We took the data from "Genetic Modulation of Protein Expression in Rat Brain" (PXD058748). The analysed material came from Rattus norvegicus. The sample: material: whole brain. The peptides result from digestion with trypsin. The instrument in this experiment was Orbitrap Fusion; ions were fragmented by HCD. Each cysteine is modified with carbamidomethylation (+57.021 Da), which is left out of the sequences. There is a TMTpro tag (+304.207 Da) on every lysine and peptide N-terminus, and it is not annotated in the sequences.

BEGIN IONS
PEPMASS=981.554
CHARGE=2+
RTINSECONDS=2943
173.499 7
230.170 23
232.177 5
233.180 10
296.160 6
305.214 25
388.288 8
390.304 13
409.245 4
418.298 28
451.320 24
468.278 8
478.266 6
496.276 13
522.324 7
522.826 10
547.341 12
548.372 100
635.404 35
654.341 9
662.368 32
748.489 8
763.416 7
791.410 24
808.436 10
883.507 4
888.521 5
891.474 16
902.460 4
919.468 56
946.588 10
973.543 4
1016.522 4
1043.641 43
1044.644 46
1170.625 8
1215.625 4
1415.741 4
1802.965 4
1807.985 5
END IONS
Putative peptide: LEDEQPPTLSPK (99%)
Calculated mass: 1961.0967 Da | Intensity explained: 79% | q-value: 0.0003 | Taxon: Rattus norvegicus | Neutral mass: 1961.093 Da | Order not shown by the fragments: P7-T8
Ions assigned:
- y_1, 451.320
- y_2, 548.372
- y_3, 635.404
- y_4, 748.489
- y_6, 946.588
- y_7, 1043.641
- y_7++, 522.324
- b_1, 418.298
- b_2, 547.341
- b_3, 662.368
- b_4, 791.410
- b_5, 919.468
- b_6, 1016.522
- a_1, 390.304
- a_4, 763.416
- a_5, 891.474
- internal-PPT, 296.160
- internal-PPTL, 409.245
- internal-PPTLS, 496.276
- intact tag, 305.214
- y_7 isotope, 1044.644